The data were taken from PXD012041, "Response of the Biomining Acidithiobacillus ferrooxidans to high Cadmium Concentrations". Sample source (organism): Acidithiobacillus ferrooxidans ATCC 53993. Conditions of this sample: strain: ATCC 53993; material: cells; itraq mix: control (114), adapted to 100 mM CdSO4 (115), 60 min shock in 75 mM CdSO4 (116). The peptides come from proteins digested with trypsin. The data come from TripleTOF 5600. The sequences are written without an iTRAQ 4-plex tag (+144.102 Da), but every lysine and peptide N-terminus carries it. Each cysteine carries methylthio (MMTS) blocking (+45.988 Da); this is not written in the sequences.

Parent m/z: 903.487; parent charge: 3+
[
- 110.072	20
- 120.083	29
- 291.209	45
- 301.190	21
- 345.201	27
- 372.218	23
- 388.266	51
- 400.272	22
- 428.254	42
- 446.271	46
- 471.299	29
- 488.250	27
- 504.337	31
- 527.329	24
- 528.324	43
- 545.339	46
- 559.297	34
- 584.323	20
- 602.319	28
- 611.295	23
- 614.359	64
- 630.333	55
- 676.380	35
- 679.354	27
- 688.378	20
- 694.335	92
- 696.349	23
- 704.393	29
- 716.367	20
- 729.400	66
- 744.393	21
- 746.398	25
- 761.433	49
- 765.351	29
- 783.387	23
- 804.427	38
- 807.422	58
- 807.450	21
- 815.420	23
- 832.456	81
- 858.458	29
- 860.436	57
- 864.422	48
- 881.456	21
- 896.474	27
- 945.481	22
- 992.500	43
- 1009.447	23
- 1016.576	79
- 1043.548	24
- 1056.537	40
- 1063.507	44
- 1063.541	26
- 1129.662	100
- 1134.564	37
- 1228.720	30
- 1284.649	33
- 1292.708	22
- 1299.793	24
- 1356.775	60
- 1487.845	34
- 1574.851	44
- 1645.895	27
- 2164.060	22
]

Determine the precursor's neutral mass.
It comes to 2707.439 Da, via (m/z − 1.00728) × 3.

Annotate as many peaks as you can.
504.34  y(3) +GKR
761.43  y(6) +GAE
832.46  y(7) +A
1016.58  y(9) +LA
1129.66  y(10) +L
1228.72  y(11) +V
1299.79  y(12) +A
1356.78  y(13) +G
1487.85  y(14) +M
1574.85  y(15) +S
1645.90  y(16) +A
446.27  b(3) +IST
545.34  b(4) +V
694.34  b(5) +C
807.42  b(6) +I
864.42  b(7) +G
992.50  b(8) +Q
1063.54  b(9) +A
1134.56  b(10) +A
372.22  y(6)-H2O++
428.25  b(3)-H2O
527.33  b(4)-H2O

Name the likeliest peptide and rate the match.
ISTVCIGQAASMGAVLLAAGAEGKR
Confidence: 99%

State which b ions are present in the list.
b3, b4, b5, b6, b7, b8, b9 and b10.

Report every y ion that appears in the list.
y3, y6, y7, y9, y10, y11, y12, y13, y14, y15 and y16.

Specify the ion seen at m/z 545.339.
The peak at m/z 545.339 is b(4): the first 4 residues (ISTV), charge 1+.